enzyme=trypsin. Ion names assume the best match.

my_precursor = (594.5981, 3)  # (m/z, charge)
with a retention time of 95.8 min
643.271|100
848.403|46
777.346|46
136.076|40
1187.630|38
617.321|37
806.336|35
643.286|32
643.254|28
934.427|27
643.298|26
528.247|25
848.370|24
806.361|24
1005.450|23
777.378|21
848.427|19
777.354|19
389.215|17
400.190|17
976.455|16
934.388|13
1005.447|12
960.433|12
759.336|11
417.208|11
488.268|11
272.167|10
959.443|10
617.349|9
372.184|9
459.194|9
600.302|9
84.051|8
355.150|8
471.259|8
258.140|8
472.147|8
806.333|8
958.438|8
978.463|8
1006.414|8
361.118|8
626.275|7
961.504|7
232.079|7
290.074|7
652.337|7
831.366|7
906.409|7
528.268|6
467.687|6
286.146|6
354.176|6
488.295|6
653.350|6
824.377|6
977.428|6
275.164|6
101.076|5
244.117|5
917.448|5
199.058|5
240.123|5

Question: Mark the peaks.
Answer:
389.22,y3+
617.32,y5+
777.35,y6+
848.40,y7+
976.46,y8+
286.15,b2+
400.19,b3+
528.25,b4+
643.29,b5+
806.34,b6+
934.39,b7+
1005.45,b8+
258.14,y2-NH3+
372.18,y3-NH3+
471.26,y4-NH3+
600.30,y5-NH3+
759.34,y6-H2O+
831.37,y7-NH3+
958.44,y8-H2O+
959.44,y8-NH3+
459.19,b7-NH3++
361.12,int(AC[+57.0215]E)
136.08,immonium Y

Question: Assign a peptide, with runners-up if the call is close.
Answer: RENQDYQAC[+57.0215]EVNQK
Confidence: high, 99%
Next best: none close

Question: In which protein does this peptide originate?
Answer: Uncharacterized protein (EGM89_03280, A0AB74KMA1, Helicobacter pylori), residues 100 to 113; it is shared, with other genes numbering 2.